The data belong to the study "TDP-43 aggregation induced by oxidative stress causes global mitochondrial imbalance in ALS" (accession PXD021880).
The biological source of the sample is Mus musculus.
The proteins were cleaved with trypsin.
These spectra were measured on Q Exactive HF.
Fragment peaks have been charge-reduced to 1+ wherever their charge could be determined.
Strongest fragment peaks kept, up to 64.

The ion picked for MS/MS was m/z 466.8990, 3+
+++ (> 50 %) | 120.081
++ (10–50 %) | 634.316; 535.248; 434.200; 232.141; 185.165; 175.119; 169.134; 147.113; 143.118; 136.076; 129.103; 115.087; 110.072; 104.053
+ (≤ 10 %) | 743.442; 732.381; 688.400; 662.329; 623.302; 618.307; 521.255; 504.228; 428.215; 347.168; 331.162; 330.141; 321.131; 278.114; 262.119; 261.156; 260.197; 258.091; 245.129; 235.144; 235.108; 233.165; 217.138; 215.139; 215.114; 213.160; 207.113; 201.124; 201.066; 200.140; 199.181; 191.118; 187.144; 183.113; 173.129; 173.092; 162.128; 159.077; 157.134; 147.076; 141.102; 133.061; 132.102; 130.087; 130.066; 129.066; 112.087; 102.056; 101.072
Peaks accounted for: 175.12 (y1+ +R), 347.17 (y2+ +D(cam)), 434.20 (y3+ +S), 535.25 (y4+ +T), 634.32 (y5+ +V), 521.26 (b4+), 618.31 (b5+ +P), 330.14 (y2-NH3+), 504.23 (b4-NH3+), 104.05 (M immonium), 112.09 (R-NH3 immonium), 120.08 (F immonium)
Proposed peptides:
1) MKFNPFVTSD(cam)R: uncertain
Measured neutral mass: 1397.675 Da